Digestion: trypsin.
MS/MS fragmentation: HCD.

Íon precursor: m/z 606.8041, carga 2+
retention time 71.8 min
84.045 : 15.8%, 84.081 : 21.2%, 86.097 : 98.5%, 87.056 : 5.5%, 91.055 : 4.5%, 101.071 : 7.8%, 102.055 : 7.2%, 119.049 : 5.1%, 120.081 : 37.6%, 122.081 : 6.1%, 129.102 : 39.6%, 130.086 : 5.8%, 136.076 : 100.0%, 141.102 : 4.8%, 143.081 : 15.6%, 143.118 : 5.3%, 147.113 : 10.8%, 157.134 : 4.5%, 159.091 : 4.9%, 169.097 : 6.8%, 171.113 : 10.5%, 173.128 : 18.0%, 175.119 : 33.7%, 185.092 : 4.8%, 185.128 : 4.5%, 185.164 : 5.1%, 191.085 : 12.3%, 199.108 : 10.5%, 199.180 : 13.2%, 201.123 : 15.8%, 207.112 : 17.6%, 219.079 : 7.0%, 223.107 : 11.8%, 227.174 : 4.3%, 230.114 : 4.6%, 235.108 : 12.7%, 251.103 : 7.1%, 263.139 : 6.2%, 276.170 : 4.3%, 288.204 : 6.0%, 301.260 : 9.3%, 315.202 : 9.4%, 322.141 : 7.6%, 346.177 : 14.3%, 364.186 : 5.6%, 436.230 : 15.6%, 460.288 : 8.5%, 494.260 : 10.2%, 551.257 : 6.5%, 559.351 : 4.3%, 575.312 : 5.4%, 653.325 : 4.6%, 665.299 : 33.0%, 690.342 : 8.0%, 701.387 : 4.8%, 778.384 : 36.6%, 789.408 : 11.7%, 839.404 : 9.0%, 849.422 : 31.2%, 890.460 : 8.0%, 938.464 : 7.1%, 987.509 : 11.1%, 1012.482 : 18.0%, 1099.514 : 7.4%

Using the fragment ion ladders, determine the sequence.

With a charge of 2+, the precursor at m/z 606.8041 amounts to 1211.594 Da as a neutral molecule.

The y series goes from the C-terminus, and its starting value is water plus a proton (19.018):
y1 175.119: +156.101 = R
y3 436.230: +261.111 = a gap that could be F + N
y4 551.257: +115.027 = D
y5 665.299: +114.042 = N
y6 778.384: +113.085 = L/I
y7 849.422: +71.038 = A
y8 1012.482: +163.060 = Y
y9 1099.514: +87.032 = S
Remainder from the last y ion to MH+: 113.09 = L/I

b series (read from the N-terminus; start 1.007, a proton):
b2 201.123: +200.116 = a gap that could be L/I + S, or T + V
b3 364.186: +163.063 = Y

Putting the steps together: LSYALND{261.111}R. This is not a full sequence. Any L could be I.

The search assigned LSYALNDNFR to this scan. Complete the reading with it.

The gap of 261.111 is NF, calculated 261.111.
The whole peptide comes to 1211.593 Da, against 1211.594 measured.

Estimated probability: 99%
Assignments:
m/z 86.097: Imm-L/I
m/z 87.056: Imm-N
m/z 120.081: Imm-F
m/z 136.076: Imm-Y
m/z 157.134: int AL-CO
m/z 173.128: a2
m/z 175.119: y1
m/z 185.128: int AL
m/z 201.123: b2
m/z 207.112: int YA-CO
m/z 223.107: int SY-CO
m/z 235.108: int YA
m/z 251.103: int SY
m/z 322.141: int SYA
m/z 346.177: b3-H2O
m/z 364.186: b3
m/z 436.230: y3
m/z 551.257: y4
m/z 665.299: y5
m/z 778.384: y6
m/z 849.422: y7
m/z 1012.482: y8
m/z 1099.514: y9